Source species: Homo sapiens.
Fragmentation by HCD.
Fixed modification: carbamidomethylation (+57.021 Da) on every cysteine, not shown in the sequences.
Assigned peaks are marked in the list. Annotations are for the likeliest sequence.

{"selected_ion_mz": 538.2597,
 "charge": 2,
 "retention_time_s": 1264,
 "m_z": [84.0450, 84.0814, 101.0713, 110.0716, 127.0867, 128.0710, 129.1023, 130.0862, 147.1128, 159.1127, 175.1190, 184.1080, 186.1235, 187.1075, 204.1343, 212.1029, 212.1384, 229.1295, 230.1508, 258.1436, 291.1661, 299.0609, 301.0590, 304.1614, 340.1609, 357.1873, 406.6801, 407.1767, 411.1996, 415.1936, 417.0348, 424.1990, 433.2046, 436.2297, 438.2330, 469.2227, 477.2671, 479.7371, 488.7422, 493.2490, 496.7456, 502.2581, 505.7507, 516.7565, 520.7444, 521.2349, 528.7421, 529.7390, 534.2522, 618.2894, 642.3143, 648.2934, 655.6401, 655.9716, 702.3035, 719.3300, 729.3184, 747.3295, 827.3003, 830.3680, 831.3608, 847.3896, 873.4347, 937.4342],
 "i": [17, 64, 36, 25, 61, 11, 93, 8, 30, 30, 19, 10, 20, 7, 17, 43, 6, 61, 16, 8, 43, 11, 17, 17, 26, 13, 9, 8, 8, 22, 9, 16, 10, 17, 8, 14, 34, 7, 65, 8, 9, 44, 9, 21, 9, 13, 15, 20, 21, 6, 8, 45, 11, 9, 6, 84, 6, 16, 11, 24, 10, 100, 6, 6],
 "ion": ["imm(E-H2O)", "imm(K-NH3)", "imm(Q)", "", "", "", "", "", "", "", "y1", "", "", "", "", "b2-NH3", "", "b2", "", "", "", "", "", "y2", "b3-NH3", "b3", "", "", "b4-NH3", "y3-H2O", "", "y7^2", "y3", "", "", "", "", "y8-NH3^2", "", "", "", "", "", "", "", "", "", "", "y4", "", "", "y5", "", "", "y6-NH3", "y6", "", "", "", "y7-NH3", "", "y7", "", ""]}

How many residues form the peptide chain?
Peptide length = 9 residues.

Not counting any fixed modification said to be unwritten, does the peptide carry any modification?
Yes, as follows: carbamylation on the N-terminus.

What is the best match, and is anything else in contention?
{"[Carbamyl]-GKQANTEER": "99%"}

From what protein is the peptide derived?
Gelsolin (GSN, P06396), residues 347 to 355.